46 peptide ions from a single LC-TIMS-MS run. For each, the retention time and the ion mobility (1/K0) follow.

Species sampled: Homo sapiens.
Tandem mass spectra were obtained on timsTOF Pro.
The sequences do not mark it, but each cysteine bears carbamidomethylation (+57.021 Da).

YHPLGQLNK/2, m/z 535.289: 24.4 min, 1/K0 0.865
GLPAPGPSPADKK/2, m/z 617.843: 18.1 min, 1/K0 0.932
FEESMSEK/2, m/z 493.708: 22.8 min, 1/K0 0.822
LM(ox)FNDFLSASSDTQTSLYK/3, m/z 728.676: 79.5 min, 1/K0 1.012
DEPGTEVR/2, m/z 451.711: 18.3 min, 1/K0 0.807
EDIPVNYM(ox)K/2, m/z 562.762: 36.3 min, 1/K0 0.869
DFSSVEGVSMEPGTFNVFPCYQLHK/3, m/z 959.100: 88.5 min, 1/K0 1.011
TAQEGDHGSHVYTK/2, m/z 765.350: 2.6 min, 1/K0 1.051
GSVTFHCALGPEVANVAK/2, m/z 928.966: 52.0 min, 1/K0 1.157
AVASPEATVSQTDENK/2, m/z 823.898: 30.7 min, 1/K0 1.055
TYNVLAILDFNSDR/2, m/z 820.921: 94.9 min, 1/K0 1.065
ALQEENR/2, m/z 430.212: 0.9 min, 1/K0 0.765
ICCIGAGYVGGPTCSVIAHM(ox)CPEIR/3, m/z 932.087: 60.8 min, 1/K0 1.040
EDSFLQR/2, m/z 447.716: 32.0 min, 1/K0 0.792
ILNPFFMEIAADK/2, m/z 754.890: 90.1 min, 1/K0 1.027
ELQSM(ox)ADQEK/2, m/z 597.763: 15.5 min, 1/K0 0.885
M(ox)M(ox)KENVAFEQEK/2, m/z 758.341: 13.7 min, 1/K0 0.982
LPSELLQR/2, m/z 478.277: 43.9 min, 1/K0 0.830
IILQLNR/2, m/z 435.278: 46.1 min, 1/K0 0.805
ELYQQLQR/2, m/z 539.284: 34.8 min, 1/K0 0.872
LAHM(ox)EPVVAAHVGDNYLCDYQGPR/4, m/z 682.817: 52.9 min, 1/K0 0.950
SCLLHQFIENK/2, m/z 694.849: 47.3 min, 1/K0 1.002
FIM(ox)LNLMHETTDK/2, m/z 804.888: 58.7 min, 1/K0 1.085
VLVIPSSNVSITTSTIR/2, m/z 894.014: 69.7 min, 1/K0 1.122
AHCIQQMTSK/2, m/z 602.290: 14.4 min, 1/K0 0.894
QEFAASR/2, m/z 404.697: 14.8 min, 1/K0 0.785
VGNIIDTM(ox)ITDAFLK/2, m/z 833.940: 84.9 min, 1/K0 1.058
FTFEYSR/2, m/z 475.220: 44.6 min, 1/K0 0.833
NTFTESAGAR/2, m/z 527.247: 21.6 min, 1/K0 0.828
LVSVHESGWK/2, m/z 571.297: 31.2 min, 1/K0 0.904
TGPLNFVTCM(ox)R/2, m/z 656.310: 53.3 min, 1/K0 0.940
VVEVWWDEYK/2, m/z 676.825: 68.9 min, 1/K0 0.975
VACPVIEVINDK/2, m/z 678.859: 57.7 min, 1/K0 0.960
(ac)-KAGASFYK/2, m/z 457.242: 15.9 min, 1/K0 0.797
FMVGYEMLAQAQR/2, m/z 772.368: 70.1 min, 1/K0 1.050
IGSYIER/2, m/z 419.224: 7.3 min, 1/K0 0.777
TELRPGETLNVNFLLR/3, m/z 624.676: 74.3 min, 1/K0 0.848
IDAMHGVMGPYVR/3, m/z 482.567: 51.1 min, 1/K0 0.807
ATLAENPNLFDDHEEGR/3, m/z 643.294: 48.0 min, 1/K0 0.886
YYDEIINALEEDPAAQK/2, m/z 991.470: 77.6 min, 1/K0 1.167
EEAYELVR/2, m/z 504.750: 38.5 min, 1/K0 0.875
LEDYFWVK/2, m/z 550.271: 65.3 min, 1/K0 0.906
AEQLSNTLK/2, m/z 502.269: 26.1 min, 1/K0 0.850
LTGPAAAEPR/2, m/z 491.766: 25.6 min, 1/K0 0.857
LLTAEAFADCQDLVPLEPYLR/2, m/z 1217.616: 98.8 min, 1/K0 1.308
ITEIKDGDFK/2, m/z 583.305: 29.8 min, 1/K0 0.903